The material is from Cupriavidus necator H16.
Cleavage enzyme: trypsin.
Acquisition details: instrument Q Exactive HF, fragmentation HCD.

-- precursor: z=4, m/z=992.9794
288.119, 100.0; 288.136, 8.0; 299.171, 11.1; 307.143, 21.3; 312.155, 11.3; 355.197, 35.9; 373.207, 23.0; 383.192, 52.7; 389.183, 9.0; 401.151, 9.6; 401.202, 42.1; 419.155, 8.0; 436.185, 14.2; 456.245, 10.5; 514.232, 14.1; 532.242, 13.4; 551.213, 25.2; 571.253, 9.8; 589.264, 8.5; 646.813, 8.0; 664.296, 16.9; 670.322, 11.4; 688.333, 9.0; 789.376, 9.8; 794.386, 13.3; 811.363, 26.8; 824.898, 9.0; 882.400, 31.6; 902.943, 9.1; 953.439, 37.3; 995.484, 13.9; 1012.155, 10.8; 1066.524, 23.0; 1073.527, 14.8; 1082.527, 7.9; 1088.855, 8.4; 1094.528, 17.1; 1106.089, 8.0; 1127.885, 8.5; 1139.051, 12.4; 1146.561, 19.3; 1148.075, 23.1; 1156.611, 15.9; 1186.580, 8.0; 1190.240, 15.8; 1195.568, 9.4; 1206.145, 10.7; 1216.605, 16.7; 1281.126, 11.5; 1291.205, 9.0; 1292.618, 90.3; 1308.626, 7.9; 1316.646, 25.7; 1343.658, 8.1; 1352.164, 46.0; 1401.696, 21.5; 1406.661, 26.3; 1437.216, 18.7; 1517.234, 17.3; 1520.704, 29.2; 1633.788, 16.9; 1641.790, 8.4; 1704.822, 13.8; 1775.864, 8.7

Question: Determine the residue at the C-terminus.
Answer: It is lysine (K).

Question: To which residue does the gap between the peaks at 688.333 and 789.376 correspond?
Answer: Here the gap is 101.043, a match for threonine (T) with its residue mass of 101.048.

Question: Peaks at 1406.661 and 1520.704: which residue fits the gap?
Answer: A difference of 114.043 is observed; it matches asparagine (N), residue mass 114.043.

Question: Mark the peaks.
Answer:
b3	288.119
int. MGV	288.136
int. ALN	299.171
y2	307.143
a4	373.207
b4-H2O	383.192
int. MGVT	389.183
b4	401.202
y3-NH3	419.155
y3	436.185
b5-H2O	514.232
b5	532.242
y4	551.213
b6-H2O	571.253
b6	589.264
y11²⁺	646.813
y5	664.296
b7-H2O	670.322
b7	688.333
b8	789.376
y6	811.363
y7	882.400
y8	953.439
y9	1066.524
y30³⁺	1094.528
y32³⁺	1146.561
y21²⁺	1148.075
y33³⁺	1190.240
y10	1195.568
y22²⁺	1216.605
y23²⁺	1281.126
y11	1292.618
y24²⁺	1316.646
y25-NH3²⁺	1343.658
y25²⁺	1352.164
y26²⁺	1401.696
y12	1406.661
y27²⁺	1437.216
y28²⁺	1517.234
y13	1520.704
y14	1633.788
y15	1704.822
y16	1775.864

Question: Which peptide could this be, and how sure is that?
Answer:
1. ADTIMGVTFC(+57.02)AVAAEHPLATHAALNNPELAAFIDEC(+57.02)K, probability 0.99

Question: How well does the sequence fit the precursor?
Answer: Calculated m/z 992.9799 implies an error of -0.6 ppm.